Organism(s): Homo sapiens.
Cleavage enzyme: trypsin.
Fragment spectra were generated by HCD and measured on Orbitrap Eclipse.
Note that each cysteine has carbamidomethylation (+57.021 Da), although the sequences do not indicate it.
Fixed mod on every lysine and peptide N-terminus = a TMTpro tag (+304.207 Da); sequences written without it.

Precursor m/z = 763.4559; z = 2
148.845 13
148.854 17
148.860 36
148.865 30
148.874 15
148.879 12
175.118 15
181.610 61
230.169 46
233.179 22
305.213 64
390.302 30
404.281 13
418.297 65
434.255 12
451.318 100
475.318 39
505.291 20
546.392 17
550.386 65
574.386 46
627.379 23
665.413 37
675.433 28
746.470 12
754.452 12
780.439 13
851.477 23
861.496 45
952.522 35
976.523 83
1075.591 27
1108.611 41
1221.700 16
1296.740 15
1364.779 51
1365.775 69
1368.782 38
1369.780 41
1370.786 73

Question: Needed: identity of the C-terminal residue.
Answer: Residue: lysine (K).

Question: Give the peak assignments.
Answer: y1 (451.318), y2 (550.386), y3 (665.413), y4 (780.439), y5 (851.477), y6 (952.522), y8 (1108.611), b1 (418.297), b2 (475.318), b3 (574.386), b4 (675.433), b5 (746.470), b6 (861.496), b7 (976.523), b8 (1075.591), a1 (390.302), a3 (546.392), parent-H2O^2 (754.452), cleaved tag (305.213)

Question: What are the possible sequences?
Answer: LGVTAN[+0.9840]DVK - 0.99